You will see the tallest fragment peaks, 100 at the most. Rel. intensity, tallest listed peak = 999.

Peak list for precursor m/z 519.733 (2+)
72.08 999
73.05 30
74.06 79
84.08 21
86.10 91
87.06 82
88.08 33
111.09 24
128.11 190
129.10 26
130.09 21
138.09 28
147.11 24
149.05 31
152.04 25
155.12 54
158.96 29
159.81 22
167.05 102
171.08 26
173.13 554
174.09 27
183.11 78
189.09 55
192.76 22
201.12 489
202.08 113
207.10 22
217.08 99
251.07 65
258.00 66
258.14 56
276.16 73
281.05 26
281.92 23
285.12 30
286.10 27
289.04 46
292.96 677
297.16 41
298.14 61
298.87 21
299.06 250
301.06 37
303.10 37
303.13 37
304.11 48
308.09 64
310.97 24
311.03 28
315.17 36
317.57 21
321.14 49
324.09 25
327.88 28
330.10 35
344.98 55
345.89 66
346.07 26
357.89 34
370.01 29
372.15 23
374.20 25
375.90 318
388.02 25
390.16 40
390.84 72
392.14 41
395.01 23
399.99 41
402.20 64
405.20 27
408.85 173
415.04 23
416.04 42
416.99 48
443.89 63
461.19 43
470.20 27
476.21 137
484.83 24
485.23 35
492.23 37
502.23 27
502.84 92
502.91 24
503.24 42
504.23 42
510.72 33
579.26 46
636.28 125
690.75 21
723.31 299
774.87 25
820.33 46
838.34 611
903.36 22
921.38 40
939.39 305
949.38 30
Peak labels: {"y1+ +K": 147.11, "y2+ +E": 276.16, "y3+ +E": 405.20, "y4+ +S": 492.23, "y5+ +S": 579.26, "y6+ +G": 636.28, "y7+ +S": 723.31, "y8+ +D": 838.34, "y9+ +T": 939.39, "y9++": 470.20, "b2+ +VT": 201.12, "y1-H2O+": 129.10, "y1-NH3+": 130.09, "y2-H2O+": 258.14, "y8-H2O+": 820.33, "y9-H2O+": 921.38, "y9-H2O++": 461.19, "b2-H2O+": 183.11, "b3-H2O+": 298.14, "a2+": 173.13, "precursor-H2O++": 510.72, "int(TD-CO)": 189.09, "int(TD)": 217.08, "int(TDS-H2O)": 286.10, "int(TDS)": 304.11, "imm V": 72.08, "imm T": 74.06, "imm K-NH3": 84.08}
Best match: VTDSGSSEEK - 99%
Mods: none | Calculated mass: 1037.4513 Da | Backbone bonds with an ion: 9 of 9 | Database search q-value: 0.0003 | Species: Mus musculus | Measured neutral mass: 1037.451 Da | Residues the ladder does not order: none

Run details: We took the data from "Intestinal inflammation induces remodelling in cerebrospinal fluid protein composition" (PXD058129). The sample was sourced from Mus musculus. Mice with colitis induced by dextran sodium sulfate were compared with control mice to test how peripheral intestinal inflammation changes cerebrospinal fluid protein composition. Label-free proteomics was run on single-animal CSF samples. Sample conditions: material: cerebrospinal fluid; extract: ENRICH-iST bead enrichment. The digesting enzyme was trypsin. Acquired on Q Exactive.